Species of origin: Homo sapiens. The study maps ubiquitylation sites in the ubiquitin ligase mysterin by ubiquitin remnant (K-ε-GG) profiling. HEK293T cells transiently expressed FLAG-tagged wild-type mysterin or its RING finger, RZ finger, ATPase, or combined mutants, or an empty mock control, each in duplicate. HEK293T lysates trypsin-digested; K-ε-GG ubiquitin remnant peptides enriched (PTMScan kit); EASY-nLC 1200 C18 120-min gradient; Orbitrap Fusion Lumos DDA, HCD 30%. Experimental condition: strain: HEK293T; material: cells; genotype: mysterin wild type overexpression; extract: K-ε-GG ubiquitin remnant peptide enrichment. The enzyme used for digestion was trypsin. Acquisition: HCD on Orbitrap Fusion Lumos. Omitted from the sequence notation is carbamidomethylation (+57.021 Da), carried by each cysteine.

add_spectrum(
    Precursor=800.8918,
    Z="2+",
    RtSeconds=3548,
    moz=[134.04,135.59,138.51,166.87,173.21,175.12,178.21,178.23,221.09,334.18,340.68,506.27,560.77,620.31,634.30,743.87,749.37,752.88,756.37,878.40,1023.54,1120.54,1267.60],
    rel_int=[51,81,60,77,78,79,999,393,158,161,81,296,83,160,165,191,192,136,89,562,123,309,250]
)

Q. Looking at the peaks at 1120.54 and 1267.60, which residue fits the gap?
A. The step is 147.06; phenylalanine (F) has residue mass 147.07 and matches it.

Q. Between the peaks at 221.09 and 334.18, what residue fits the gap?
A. Here the gap is 113.09, a match for leucine or isoleucine (L/I) with its residue mass of 113.08.

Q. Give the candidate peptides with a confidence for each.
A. YGLFK[+114.0429]EENPYAR
Est. probability: 0.99

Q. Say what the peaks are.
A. 175.12 [y1] | 221.09 [b2] | 334.18 [b3] | 506.27 [y4] | 560.77 [y8++] | 620.31 [y5] | 634.30 [y9++] | 749.37 [y6] | 878.40 [y7] | 1120.54 [y8] | 1267.60 [y9]